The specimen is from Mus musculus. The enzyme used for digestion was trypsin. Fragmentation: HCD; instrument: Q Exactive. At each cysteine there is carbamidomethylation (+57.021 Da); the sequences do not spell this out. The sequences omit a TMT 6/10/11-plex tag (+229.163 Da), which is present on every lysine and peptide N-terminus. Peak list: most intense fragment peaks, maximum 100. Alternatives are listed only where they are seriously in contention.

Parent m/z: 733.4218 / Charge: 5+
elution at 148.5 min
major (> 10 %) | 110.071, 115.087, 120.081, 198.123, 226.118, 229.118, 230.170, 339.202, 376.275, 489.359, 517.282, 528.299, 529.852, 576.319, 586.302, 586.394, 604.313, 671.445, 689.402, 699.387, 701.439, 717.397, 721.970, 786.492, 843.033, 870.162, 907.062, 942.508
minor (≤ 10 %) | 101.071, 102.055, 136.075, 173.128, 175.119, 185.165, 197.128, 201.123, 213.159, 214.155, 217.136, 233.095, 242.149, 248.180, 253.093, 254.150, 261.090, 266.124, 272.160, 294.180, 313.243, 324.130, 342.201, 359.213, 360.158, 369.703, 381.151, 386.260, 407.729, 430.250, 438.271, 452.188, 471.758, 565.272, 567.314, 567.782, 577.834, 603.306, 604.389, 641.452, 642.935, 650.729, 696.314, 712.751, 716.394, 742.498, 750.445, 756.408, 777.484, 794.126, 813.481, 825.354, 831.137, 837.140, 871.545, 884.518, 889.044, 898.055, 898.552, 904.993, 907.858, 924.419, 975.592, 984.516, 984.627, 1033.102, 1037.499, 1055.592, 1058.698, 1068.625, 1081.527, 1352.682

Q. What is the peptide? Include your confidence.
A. EASSLPQLVEMIADHQIETGLLKPDLK (90%)

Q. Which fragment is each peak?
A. Q immonium 101.071, E immonium 102.055, H immonium 110.071, int SL-CO 173.128, int LV-CO 185.165, int PQ-CO 198.123, int SL 201.123, int LV 213.159, int QL-CO 214.155, int PQ 226.118, int VE 229.118, cleaved tag 230.170, int EM-CO 233.095, int QL 242.149, int DH 253.093, int TGL-H2O 254.150, int EM 261.090, int HQ 266.124, int TGL 272.160, y3-NH3²⁺ 294.180, int ADH 324.130, int LPQ 339.202, int LVE 342.201, b1 359.213, int VEM 360.158, y1 376.275, int DHQ 381.151, b2 430.250, int PQLV 438.271, int ADHQ 452.188, y2 489.359, b3 517.282, y5²⁺ 529.852, int PQLVE 567.314, a4 576.319, b4-H2O 586.302, y6²⁺ 586.394, b4 604.313, y3 604.389, int GLLK 641.452, y7²⁺ 642.935, y13³⁺ 650.729, y8²⁺ 671.445, a5 689.402, b5-H2O 699.387, y4 701.439, y15³⁺ 712.751, b5 717.397, y9²⁺ 721.970, y16³⁺ 750.445, y10-H2O²⁺ 777.484, y10²⁺ 786.492, y17³⁺ 794.126, y18³⁺ 837.140, y11²⁺ 843.033, y19³⁺ 870.162, y12-H2O²⁺ 898.055, y12-NH3²⁺ 898.552, y12²⁺ 907.062, y20³⁺ 907.858, b7 942.508, y13²⁺ 975.592, y14²⁺ 1033.102, b8 1055.592, y5 1058.698, y15²⁺ 1068.625